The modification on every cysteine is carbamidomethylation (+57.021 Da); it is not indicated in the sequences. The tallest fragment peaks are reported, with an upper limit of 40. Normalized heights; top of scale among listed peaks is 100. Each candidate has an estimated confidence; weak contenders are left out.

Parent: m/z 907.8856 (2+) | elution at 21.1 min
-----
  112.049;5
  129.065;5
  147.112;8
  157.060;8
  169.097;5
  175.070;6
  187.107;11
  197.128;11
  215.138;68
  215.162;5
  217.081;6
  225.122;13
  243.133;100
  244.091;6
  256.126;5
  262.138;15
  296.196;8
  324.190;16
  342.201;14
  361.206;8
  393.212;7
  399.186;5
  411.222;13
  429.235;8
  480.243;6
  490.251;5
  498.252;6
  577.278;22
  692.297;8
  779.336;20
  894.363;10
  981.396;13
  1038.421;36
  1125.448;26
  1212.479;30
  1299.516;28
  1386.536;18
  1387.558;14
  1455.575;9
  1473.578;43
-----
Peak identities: {"y1+ +K": 147.112, "y2+ +D": 262.138, "y3+ +V": 361.206, "y4+ +E": 490.251, "y5+ +S": 577.278, "y6+ +D": 692.297, "y7+ +S": 779.336, "y8+ +D": 894.363, "y9+ +S": 981.396, "y10+ +G": 1038.421, "y11+ +S": 1125.448, "y12+ +S": 1212.479, "y13+ +S": 1299.516, "y14+ +S": 1386.536, "y15+ +S": 1473.578, "b2+ +EL": 243.133, "b3+ +V": 342.201, "b4+ +S": 429.235, "y15-H2O+": 1455.575, "b2-H2O+": 225.122, "b3-H2O+": 324.190, "b4-H2O+": 411.222, "b5-H2O+": 498.252, "a2+": 215.138, "SS-H2O internal": 157.060, "VS-H2O internal": 169.097, "SS internal": 175.070, "VS internal": 187.107, "SE internal": 217.081}
Sequence: ELVSSSSSGSDSDSEVDK
Conf.: very strong, 99%
Other possibilities: -
Elemental formula: C70H115N19O37
Theoretical neutral mass: 1813.7701 Da
Share of listed intensity explained: 88%
Cleavages seen: 16 of 17
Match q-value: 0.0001
Protein match: Activated RNA polymerase II transcriptional coactivator p15 (SUB1, P53999)
Protein's organism: Homo sapiens
Measured neutral mass: 1813.757 Da
Order taken from the database: E1-L2

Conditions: The biological source of the sample is Homo sapiens. Recorded for this sample: strain: A549; material: cell lysate immunoprecipitate; genotype: FGFR3 overexpression; extract: anti-FLAG immunoprecipitation. Digestion enzyme: trypsin. Tandem mass spectra were obtained on Orbitrap Exploris 480 by means of HCD fragmentation.